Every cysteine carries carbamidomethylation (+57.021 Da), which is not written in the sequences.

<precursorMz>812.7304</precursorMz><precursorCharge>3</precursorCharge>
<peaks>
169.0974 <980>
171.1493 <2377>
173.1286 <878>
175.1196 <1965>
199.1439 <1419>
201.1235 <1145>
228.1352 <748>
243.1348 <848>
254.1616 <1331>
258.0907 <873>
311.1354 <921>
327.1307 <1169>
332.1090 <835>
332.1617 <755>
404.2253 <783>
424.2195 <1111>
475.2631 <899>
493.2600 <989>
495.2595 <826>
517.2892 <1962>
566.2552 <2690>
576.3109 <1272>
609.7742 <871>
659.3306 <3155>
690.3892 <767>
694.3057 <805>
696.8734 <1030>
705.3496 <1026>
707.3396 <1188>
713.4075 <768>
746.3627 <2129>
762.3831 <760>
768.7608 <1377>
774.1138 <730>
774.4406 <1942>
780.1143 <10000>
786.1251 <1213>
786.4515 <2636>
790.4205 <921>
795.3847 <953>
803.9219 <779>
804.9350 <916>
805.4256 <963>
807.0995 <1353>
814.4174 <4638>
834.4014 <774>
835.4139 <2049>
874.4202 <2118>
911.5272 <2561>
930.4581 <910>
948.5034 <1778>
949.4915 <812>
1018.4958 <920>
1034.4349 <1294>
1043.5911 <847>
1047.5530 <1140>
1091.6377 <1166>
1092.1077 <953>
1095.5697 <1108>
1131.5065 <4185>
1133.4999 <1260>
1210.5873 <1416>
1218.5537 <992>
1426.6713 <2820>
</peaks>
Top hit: LSPAYSLGSLTGASPCQSPCVQR
Match probability: 90%
Modifications: only the fixed ones
Molecular formula: C102H166N30O35S2
Monoisotopic mass: 2435.1573 Da
Precursor error: +4.9 ppm
Matched intensity: 21%
Cleavages seen: 7 of 22
Labelled peaks: {"a2": 173.1286, "y1": 175.1196, "b2": 201.1235, "int(PAY)": 332.1617, "y9(2+)": 566.2552, "y10(2+)": 609.7742, "y5": 659.3306, "y6": 746.3627, "y7": 874.4202, "y9": 1131.5065}
Probable second peptide in the scan: VVSEDFLQDVSASTK (2+, m/z 812.91): b2 199.1439, y5 493.2600, y8 835.4139, y9 948.5034, y10 1095.5697, y13 1426.6713

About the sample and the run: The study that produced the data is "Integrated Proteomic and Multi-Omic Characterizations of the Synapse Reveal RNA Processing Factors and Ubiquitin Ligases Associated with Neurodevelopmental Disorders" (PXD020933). Species listed for the study: Homo sapiens and Mus musculus. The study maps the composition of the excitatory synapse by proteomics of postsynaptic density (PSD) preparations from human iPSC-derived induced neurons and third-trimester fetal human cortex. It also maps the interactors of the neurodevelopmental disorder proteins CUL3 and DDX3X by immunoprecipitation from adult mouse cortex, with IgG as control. The sample: strain: hiPSC-derived induced neurons; material: induced neurons; time: 3 weeks; extract: postsynaptic density fraction. The protein sample was treated with trypsin for digestion. Mass spectrometer: Q Exactive. Fragmentation method: HCD.